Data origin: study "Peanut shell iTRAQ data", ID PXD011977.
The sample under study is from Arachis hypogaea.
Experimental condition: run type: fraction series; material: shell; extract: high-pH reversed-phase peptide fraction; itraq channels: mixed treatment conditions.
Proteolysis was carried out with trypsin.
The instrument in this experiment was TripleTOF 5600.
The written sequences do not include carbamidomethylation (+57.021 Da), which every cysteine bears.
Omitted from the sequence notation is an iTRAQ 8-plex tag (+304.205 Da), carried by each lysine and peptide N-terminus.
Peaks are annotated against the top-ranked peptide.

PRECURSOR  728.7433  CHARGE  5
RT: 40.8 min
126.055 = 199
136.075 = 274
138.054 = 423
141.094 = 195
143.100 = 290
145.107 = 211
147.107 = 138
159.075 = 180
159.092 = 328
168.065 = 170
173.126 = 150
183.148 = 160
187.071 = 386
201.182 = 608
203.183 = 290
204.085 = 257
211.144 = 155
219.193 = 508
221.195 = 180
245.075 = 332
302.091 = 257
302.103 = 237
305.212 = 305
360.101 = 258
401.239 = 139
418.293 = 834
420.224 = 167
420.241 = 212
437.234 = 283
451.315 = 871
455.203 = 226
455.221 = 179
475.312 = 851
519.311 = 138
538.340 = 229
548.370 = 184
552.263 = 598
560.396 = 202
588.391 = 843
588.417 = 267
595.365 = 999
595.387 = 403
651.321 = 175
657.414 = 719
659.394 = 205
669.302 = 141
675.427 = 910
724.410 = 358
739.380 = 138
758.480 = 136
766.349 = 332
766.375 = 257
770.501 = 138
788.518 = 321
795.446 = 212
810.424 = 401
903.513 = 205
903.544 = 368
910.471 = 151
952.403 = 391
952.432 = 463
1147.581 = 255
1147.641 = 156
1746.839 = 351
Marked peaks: 451.315 (y1 +K), 538.340 (y2 +S), 595.365 (y3 +G), 724.410 (y4 +E), 795.446 (y5 +A), 910.471 (y6 +D), 1746.839 (y14), 418.293 (b1 +L), 475.312 (b2 +G), 588.391 (b3 +L), 675.427 (b4 +S), 788.518 (b5 +I), 903.544 (b6 +D), 657.414 (b4-H2O), 770.501 (b5-H2O), 560.396 (a3), 360.101 (internal DED), 437.234 (internal PPLE), 552.263 (internal PPLED), 669.302 (internal PLEDVD), 305.212 (tag ion)
Top hit: LGLSIDEDAGDADADMPPLEDVDADAEGSK
Conf.: 90%
Modified residues: only the fixed ones
Formula: C138[13C]14H243N37[15N]2O61S
Intensity explained: 48%
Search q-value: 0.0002
Neutral mass: 3638.680 Da